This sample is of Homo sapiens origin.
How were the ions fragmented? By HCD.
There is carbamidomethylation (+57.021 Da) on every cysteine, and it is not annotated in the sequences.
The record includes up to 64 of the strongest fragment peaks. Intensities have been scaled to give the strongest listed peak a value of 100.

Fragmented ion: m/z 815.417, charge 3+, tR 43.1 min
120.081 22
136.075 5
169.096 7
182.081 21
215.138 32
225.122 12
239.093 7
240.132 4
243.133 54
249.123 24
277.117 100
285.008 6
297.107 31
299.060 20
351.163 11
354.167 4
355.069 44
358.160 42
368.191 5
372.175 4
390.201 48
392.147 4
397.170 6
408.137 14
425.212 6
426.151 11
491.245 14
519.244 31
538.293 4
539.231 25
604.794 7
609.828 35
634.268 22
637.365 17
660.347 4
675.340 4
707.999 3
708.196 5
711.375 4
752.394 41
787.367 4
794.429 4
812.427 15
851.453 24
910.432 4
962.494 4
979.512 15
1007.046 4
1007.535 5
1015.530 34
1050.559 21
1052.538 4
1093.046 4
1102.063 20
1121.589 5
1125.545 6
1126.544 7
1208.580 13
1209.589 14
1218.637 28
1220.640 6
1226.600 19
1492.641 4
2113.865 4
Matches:
- QEPQQGKTEVTPAAQVDVLYSR [good]
Modified residues: none | Cleavages seen: 10 of 21 | Protein: Lck-interacting transmembrane adapter 1 (LIME1, Q9H400) | Species: Homo sapiens
Peak identities:
* 136.075 = immonium Y
* 240.132 = int. PAA
* 368.191 = y6-NH3²⁺
* 425.212 = y3
* 491.245 = int. DVLY
* 538.293 = y4
* 604.794 = b11-H2O²⁺
* 609.828 = y11²⁺
* 637.365 = y5
* 660.347 = y12²⁺
* 752.394 = y6
* 851.453 = y7
* 962.494 = y8-NH3
* 979.512 = y8
* 1050.559 = y9
* 1121.589 = y10
* 1125.545 = b10
* 1126.544 = b21-H2O²⁺
* 1208.580 = b11-H2O
* 1209.589 = b11-NH3
* 1218.637 = y11
* 1226.600 = b11